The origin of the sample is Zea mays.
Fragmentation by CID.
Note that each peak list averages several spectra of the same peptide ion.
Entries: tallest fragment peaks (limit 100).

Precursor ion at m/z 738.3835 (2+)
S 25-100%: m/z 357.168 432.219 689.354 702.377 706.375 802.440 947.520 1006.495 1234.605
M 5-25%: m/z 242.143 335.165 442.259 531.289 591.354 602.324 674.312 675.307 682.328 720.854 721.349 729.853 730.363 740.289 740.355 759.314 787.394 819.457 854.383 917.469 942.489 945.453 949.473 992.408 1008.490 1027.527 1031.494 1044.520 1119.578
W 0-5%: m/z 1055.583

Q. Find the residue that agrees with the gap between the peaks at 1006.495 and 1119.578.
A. The separation is 113.083, consistent with leucine or isoleucine (L/I) at residue mass 113.084.

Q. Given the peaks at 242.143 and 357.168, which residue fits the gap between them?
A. Peak-to-peak difference 115.025; matches aspartate (D), residue mass 115.027.

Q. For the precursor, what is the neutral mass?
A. A neutral mass of 1474.752 Da follows from (m/z − 1.00728) × 2.

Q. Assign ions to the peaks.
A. y3 = 335.165, y4 = 432.219, y5 = 531.289, y6 = 602.324, y7 = 689.354, y8 = 802.440, y9 = 949.473, y10 = 1006.495, y11 = 1119.578, y12 = 1234.605, b2 = 242.143, b3 = 357.168, b6 = 674.312, b7 = 787.394, b9 = 945.453, b10 = 1044.520, y10-CH4SO = 942.489, y11-CH4SO = 1055.583, a9 = 917.469, parent-CH4SO²⁺ = 706.375, parent-NH3²⁺ = 729.853, b6 M+1 = 675.307, parent-NH3²⁺ M+1 = 730.363

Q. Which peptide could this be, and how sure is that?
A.
#1 LQDIGM[+15.9949]ISAVPGMK (prob. 99%)

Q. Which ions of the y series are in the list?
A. y3, y4, y5, y6, y7, y8, y9, y10, y11 and y12.

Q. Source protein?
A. Thiamine thiazole synthase 1, chloroplastic (THI1-1, Q41738), residues 251 to 264; the same sequence is also encoded elsewhere (other genes: 1).